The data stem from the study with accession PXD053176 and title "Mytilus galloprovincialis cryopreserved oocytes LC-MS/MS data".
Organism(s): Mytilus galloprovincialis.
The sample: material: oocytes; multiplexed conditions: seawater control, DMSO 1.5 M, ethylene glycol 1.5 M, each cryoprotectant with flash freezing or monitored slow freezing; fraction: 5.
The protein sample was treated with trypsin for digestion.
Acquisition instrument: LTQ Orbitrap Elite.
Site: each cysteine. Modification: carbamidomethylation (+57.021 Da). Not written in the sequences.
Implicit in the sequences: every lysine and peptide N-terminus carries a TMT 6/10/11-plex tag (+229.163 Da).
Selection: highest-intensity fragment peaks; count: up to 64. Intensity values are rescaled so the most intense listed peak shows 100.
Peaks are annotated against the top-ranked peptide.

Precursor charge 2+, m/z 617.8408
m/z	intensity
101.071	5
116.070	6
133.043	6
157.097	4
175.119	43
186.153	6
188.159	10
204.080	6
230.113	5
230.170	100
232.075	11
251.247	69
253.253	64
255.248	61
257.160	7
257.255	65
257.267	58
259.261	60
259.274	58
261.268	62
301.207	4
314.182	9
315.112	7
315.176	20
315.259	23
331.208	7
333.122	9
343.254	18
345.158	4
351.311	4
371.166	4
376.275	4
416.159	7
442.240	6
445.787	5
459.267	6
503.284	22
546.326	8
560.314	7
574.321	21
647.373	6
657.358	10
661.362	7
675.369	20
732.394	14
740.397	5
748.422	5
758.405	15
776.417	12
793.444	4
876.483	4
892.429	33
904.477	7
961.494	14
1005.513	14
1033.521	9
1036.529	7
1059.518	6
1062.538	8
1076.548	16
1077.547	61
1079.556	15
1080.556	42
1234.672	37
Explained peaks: y1 at 175.12, y3 at 331.21, y4 at 459.27, y5 at 560.31, y6 at 661.36, y7 at 732.39, y8 at 892.43, b1 at 343.25, b2 at 503.28, b3 at 574.32, b4 at 675.37, b5 at 776.42, b6 at 904.48, b7 at 961.49, y2-NH3 at 257.16, y3-NH3 at 314.18, y4-NH3 at 442.24, b4-H2O at 657.36, b5-H2O at 758.41, a1 at 315.26, a3 at 546.33, a4 at 647.37, a5 at 748.42, a6 at 876.48, precursor at 1234.67, internal CAT-H2O at 315.11, internal CAT at 333.12, imm. Q at 101.07, imm. C(cam) at 133.04, intact tag at 230.17
Top hit: ICATTQGVR - 99%
Modified residues: only the fixed ones
Formula: C48[13C]4H92N15[15N]O16S
Theoretical neutral mass: 1233.6702 Da
Mass error: -2.6 ppm
Intensity explained: 39%
Backbone bonds with an ion: 8 of 8
Source protein: Methenyltetrahydrofolate synthase domain-containing protein (MGAL_10B085656, A0A8B6HRA5)
Position in protein: 121-129
Taxon: Mytilus galloprovincialis
Neutral mass: 1233.667 Da
Order not shown by the fragments: none